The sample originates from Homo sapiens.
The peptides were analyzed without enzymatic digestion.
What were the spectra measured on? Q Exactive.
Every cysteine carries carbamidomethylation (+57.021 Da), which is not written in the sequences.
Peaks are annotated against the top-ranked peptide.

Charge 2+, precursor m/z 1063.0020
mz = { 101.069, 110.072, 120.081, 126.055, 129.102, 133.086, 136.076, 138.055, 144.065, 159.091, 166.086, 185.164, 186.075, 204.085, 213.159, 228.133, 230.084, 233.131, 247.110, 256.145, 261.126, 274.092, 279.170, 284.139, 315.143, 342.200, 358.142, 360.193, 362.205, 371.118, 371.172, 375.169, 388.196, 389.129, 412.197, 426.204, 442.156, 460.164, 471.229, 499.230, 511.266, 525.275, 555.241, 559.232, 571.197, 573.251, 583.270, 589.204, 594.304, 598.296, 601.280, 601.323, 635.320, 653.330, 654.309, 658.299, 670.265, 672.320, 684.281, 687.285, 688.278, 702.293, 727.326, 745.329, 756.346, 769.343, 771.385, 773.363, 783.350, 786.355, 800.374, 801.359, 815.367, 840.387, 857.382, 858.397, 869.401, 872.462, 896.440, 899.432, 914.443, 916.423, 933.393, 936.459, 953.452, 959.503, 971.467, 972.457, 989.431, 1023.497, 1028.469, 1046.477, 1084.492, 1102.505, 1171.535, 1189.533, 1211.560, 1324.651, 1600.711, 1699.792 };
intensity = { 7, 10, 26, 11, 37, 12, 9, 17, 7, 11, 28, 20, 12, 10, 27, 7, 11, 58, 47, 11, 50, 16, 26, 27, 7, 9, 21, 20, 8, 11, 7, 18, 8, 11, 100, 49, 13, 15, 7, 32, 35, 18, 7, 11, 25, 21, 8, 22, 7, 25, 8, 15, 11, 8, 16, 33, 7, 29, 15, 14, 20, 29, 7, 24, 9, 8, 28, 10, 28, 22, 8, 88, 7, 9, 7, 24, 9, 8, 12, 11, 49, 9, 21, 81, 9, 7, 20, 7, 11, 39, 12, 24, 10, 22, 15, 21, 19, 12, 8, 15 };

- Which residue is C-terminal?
  Phenylalanine [F].

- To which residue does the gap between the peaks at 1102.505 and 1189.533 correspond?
  A difference of 87.028 is observed; it matches serine (S), residue mass 87.032.

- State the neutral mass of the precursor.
  The expression (m/z − 1.00728) × 2 evaluates to 2123.989 Da.

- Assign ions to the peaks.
  y1 +F at 166.086; y2 +L at 279.170; y3 +M[+15.9949] at 426.204; y4 +V at 525.275; y5 +Q at 653.330; y7 +PW at 936.459; y8 +S at 1023.497; y10 +GM at 1211.560; y11 +I at 1324.651; b2 +IV at 213.159; b3 +E at 342.200; b6 +GSD at 601.280; b7 +A at 672.320; b8 +E at 801.359; b9 +I at 914.443; b10 +G at 971.467; b11 +M at 1102.505; b12 +S at 1189.533; b15 +PWQ at 1600.711; b16 +V at 1699.792; y3-CH4SO at 362.205; y7-CH4SO at 872.462; b6-H2O at 583.270; b7-H2O at 654.309; b8-H2O at 783.350; b9-H2O at 896.440; b10-H2O at 953.452; b11-H2O at 1084.492; b12-H2O at 1171.535; a2 at 185.164; a8 at 773.363; int(VM[+15.9949]L) at 360.193; int(SPW) at 371.172; int(QVM[+15.9949]) at 375.169; int(EGSD) at 389.129; int(PWQ) at 412.197; int(SPWQ) at 499.230; int(PWQV) at 511.266; int(PWQVM[+15.9949]) at 658.299; int(PWQVM[+15.9949]L) at 771.385; immonium Q at 101.069; immonium F at 120.081; immonium W at 159.091

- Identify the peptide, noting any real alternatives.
  - IVEGSDAEIGMSPWQVM[+15.9949]LF - 0.99